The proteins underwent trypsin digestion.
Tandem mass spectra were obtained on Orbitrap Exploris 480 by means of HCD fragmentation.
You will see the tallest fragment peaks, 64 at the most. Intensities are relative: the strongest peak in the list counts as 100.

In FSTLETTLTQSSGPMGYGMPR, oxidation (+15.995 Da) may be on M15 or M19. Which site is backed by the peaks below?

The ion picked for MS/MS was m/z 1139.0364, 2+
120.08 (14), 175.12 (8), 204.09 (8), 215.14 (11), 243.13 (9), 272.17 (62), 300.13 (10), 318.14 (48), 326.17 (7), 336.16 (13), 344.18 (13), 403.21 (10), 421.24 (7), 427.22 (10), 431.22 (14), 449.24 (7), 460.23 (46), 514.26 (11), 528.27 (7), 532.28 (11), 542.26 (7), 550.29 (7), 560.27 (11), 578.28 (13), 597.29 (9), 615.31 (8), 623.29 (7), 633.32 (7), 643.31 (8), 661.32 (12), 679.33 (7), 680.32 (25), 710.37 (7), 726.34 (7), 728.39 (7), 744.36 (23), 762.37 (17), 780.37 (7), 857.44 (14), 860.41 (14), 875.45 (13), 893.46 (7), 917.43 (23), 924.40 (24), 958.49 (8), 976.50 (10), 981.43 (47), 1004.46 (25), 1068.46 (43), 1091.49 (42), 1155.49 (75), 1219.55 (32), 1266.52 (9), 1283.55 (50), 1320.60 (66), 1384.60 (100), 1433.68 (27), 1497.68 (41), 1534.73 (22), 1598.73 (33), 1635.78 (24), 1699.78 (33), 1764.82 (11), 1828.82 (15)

Ion(s) y(3) at 403.21, y(4) at 460.23 and y(6) at 680.32: match for M15, no match for M19. The modification is on M15: FSTLETTLTQSSGPM[Oxidation]GYGMPR.

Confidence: 90%
Peak identities: 120.08 imm(F) | 175.12 y(1) | 215.14 int(TL) | 243.13 int(LE) | 272.17 y(2) | 318.14 b(3)-H2O | 326.17 int(TLE-H2O) | 336.16 b(3) | 344.18 int(TLE) | 403.21 y(3) | 421.24 a(4) | 431.22 b(4)-H2O | 449.24 b(4) | 460.23 y(4) | 550.29 a(5) | 560.27 b(5)-H2O | 578.28 b(5) | 661.32 b(6)-H2O | 679.33 b(6) | 680.32 y(6) | 762.37 b(7)-H2O | 780.37 b(7) | 860.41 y(8)-CH4SO | 875.45 b(8)-H2O | 893.46 b(8) | 917.43 y(9)-CH4SO | 924.40 y(8) | 976.50 b(9)-H2O | 981.43 y(9) | 1004.46 y(10)-CH4SO | 1068.46 y(10) | 1091.49 y(11)-CH4SO | 1155.49 y(11) | 1219.55 y(12)-CH4SO | 1266.52 y(12)-NH3 | 1283.55 y(12) | 1320.60 y(13)-CH4SO | 1384.60 y(13) | 1433.68 b(14)-NH3 | 1497.68 y(14) | 1534.73 y(15)-CH4SO | 1598.73 y(15) | 1635.78 y(16)-CH4SO | 1699.78 y(16) | 1764.82 y(17)-CH4SO | 1828.82 y(17)